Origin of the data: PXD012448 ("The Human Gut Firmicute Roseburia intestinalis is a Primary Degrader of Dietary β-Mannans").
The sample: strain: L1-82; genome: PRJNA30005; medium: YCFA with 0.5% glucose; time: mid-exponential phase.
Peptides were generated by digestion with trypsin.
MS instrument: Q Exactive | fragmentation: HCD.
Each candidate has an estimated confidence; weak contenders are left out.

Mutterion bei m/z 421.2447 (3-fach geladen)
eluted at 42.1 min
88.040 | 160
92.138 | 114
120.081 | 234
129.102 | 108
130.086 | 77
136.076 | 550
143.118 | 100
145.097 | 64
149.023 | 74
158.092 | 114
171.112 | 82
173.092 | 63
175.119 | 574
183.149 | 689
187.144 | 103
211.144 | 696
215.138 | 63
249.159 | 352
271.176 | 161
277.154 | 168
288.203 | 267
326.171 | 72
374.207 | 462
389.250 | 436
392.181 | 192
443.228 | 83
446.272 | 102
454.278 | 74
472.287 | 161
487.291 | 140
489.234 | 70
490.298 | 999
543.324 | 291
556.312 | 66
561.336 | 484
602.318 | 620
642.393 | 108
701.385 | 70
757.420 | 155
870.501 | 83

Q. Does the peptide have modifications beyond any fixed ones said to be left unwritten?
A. Nope.

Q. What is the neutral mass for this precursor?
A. First m/z − 1.00728, then × 3: 1260.712 Da.

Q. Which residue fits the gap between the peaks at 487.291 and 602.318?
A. A gap of 115.027 fits aspartate (D), residue mass 115.027.

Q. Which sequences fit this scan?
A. PLYLDVATTLR
Match probability: 99%

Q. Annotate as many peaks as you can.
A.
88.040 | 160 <immonium D>
92.138 | 114 <?>
120.081 | 234 <?>
129.102 | 108 <?>
130.086 | 77 <?>
136.076 | 550 <immonium Y>
143.118 | 100 <int VA-CO>
145.097 | 64 <int AT-CO>
149.023 | 74 <?>
158.092 | 114 <y1-NH3+>
171.112 | 82 <int VA>
173.092 | 63 <int AT>
175.119 | 574 <y1+>
183.149 | 689 <a2+>
187.144 | 103 <int TL-CO>
211.144 | 696 <b2+>
215.138 | 63 <int TL>
249.159 | 352 <int LY-CO>
271.176 | 161 <y2-NH3+>
277.154 | 168 <int LY>
288.203 | 267 <y2+>
326.171 | 72 <?>
374.207 | 462 <b3+>
389.250 | 436 <y3+>
392.181 | 192 <int YLD>
443.228 | 83 <?>
446.272 | 102 <?>
454.278 | 74 <?>
472.287 | 161 <y4-H2O+>
487.291 | 140 <b4+>
489.234 | 70 <?>
490.298 | 999 <y4+>
543.324 | 291 <y5-H2O+>
556.312 | 66 <?>
561.336 | 484 <y5+>
602.318 | 620 <b5+>
642.393 | 108 <y6-H2O+>
701.385 | 70 <b6+>
757.420 | 155 <y7-H2O+>
870.501 | 83 <y8-H2O+>

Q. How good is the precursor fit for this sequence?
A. Compared with the calculated m/z (421.2432), the error amounts to +3.5 ppm.

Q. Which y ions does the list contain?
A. y1, y2, y3, y4 and y5.